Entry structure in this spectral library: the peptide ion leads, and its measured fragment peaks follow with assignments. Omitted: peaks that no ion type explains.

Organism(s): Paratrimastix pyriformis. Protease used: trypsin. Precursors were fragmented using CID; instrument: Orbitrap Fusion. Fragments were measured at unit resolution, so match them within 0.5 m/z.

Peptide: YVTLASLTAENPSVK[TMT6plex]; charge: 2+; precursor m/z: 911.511
376.3	0.200 = y1
530.3	0.061 = b5-H2O
548.3	0.145 = b5
617.4	0.040 = b6-H2O
635.5	0.057 = b6
659.4	1.000 = y4
660.5	0.086 = y4 M+1
730.4	0.112 = b7-H2O
748.3	0.044 = b7
755.6	0.067 = y5-H2O
773.6	0.471 = y5
831.5	0.091 = b8-H2O
849.5	0.101 = b8
884.5	0.290 = y6-H2O
885.4	0.084 = y6-H2O M+1
973.5	0.237 = y7
1031.6	0.103 = b10-H2O
1049.7	0.136 = b10
1074.6	0.557 = y8
1163.7	0.222 = b11
1187.9	0.084 = y9
1274.8	0.185 = y10
1446.8	0.106 = b14
Estimated probability: 0.99

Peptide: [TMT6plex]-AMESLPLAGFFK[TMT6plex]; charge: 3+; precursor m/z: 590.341
335.7	0.057 = y3++
364.4	0.023 = y4++
376.3	0.508 = y1
377.4	0.065 = y1 M+1
399.9	0.085 = y5++
429.9	0.167 = b6++
486.4	0.333 = b7++
504.7	0.120 = y7++
512.7	0.021 = b8-H2O++
522.0	0.964 = b8++
523.3	0.767 = y2
550.6	1.000 = b9++
584.5	0.073 = p-H2O+++
623.8	0.569 = b10++
648.2	0.037 = b4
649.4	0.011 = b4 M+1
670.4	0.234 = y3
671.5	0.064 = y3 M+1
697.6	0.586 = b11++
727.4	0.509 = y4
728.4	0.182 = y4 M+1
743.4	0.043 = b5-H2O
761.4	0.252 = b5
762.4	0.123 = b5 M+1
798.4	0.062 = y5
799.3	0.013 = y5 M+1
971.5	0.028 = b7
1099.6	0.084 = b9
1100.6	0.064 = b9 M+1
Estimated probability: 0.99

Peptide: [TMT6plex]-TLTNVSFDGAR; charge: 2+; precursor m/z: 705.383
246.2	0.057 = y2
286.2	0.031 = y3-NH3
303.3	0.622 = y3 or a1
331.3	0.156 = b1
401.3	0.028 = y4-NH3
444.3	0.079 = b2
527.4	0.024 = b3-H2O
652.3	0.081 = y6
653.4	0.010 = y6 M+1
659.3	0.102 = b4
660.3	0.010 = b4 M+1
696.5	0.507 = p-H2O++
751.4	0.048 = y7
758.5	0.176 = b5
759.5	0.013 = b5 M+1
827.6	0.022 = b6-H2O
845.5	0.090 = b6
865.5	0.063 = y8
966.6	0.135 = y9
974.7	0.035 = b7-H2O
992.6	0.042 = b7
1079.6	0.270 = y10
1080.5	0.024 = y10 M+1
1090.6	0.035 = b8-NH3
1107.8	1.000 = b8
1164.7	0.145 = b9
1235.8	0.072 = b10
1236.9	0.015 = b10 M+1
Estimated probability: 0.99

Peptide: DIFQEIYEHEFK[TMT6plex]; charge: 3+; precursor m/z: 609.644
201.2	0.115 = a2
229.2	0.077 = b2
376.3	0.175 = y1
377.3	0.033 = y1 M+1
523.3	0.062 = y2
527.7	0.096 = y10-H2O+++
533.6	0.977 = y10+++
541.3	0.495 = y6++
597.7	0.279 = y7++
633.2	0.053 = b5
634.1	0.019 = b5 M+1
662.3	0.352 = y8++
717.5	0.098 = b11-H2O++ or y9-H2O++
726.4	0.449 = y9++ or b11++
746.4	0.159 = b6
800.0	1.000 = y10++
Estimated probability: 0.99